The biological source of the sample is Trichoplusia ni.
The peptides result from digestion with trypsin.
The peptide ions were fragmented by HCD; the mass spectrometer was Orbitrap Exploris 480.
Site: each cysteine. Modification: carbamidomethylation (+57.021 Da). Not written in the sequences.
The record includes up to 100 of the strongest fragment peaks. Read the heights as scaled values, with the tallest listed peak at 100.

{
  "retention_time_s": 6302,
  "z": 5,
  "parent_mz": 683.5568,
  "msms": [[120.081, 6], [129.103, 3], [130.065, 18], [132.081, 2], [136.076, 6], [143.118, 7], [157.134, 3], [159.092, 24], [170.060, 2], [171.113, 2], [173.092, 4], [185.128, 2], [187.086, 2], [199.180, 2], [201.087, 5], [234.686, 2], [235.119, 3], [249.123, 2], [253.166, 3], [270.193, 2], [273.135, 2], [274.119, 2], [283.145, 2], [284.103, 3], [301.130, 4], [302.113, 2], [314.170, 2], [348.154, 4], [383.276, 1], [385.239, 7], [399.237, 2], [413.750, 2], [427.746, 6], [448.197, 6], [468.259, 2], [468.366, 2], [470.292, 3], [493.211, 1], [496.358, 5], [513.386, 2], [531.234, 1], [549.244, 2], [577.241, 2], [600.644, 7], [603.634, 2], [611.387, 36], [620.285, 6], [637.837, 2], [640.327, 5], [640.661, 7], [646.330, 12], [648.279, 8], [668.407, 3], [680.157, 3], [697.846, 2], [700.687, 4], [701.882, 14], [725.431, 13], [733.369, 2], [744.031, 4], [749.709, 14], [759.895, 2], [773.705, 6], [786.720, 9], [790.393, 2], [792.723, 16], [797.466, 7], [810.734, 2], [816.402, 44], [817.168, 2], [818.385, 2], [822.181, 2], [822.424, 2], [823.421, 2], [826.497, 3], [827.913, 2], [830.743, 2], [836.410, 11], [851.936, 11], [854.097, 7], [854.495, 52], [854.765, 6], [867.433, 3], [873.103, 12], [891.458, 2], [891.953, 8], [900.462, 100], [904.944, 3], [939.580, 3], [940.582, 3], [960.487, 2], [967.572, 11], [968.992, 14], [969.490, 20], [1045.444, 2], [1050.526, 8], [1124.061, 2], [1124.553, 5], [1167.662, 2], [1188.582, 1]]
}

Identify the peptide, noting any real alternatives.
LRLIDWGLAEFYHPGQDYNVRVASRYFK
Conf.: near certain

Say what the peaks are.
| m/z | ion |
|---|---|
| 900.46 | y15^2 |
| 854.50 | b7 |
| 816.40 | y20^3 |
| 611.39 | b5 |
| 159.09 | W immonium |
| 969.49 | y16^2 13C |
| 792.72 | y19^3 |
| 701.88 | y11^2 |
| 749.71 | y18^3 |
| 968.99 | y16^2 |
| 873.10 | y22^3 |
| 646.33 | y16^3 |
| 851.94 | y14^2 |
| 967.57 | b8 |
| 891.95 | y15-NH3^2 |
| 1050.53 | y17^2 |
| 854.10 | y21^3 |
| 600.64 | y15^3 |
| 797.47 | b6 |
| 143.12 | internal GL-CO |
| 120.08 | F immonium |
| 448.20 | internal FYH |
| 427.75 | b7^2 |
| 136.08 | Y immonium |
| 496.36 | b4 |
| 201.09 | internal AE |
| 1124.55 | y18^2 13C |
| 348.15 | internal AEF |
| 301.13 | internal YH |
| 173.09 | internal AE-CO |
| 700.69 | y17^3 |
| 253.17 | b2-NH3 |
| 680.16 | precursor-NH3^5 |
| 940.58 | a8 13C |
| 826.50 | a7 |
| 939.58 | a8 |
| 157.13 | internal LA-CO |
| 235.12 | internal HP |
| 129.10 | y1-H2O |
| 270.19 | b2 |
| 273.14 | internal YH-CO |
| 891.46 | y15-H2O^2 |
| 577.24 | internal EFYH |
| 171.11 | internal GL |
| 1124.06 | y18^2 |
| 185.13 | internal LA |
| 468.37 | a4 |
| 960.49 | y16-NH3^2 |
| 823.42 | y13^2 |
| 399.24 | b6^2 |
| 302.11 | internal DW |
| 468.26 | y11^3 |
| 314.17 | internal LAE |
| 274.12 | internal DW-CO |
| 1167.66 | b10 |
| 1188.58 | y19^2 |
| 383.28 | b3 |

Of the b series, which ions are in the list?
b2, b3, b4, b5, b6, b7, b8 and b10.

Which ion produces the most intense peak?
The peak at m/z 900.462 is assigned to y15^2, which represents the last 15 residues (PGQDYNVRVASRYFK), charge 2+.

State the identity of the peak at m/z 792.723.
The peak at m/z 792.723 comes from y19^3, that is, the last 19 residues (EFYHPGQDYNVRVASRYFK), charge 3+.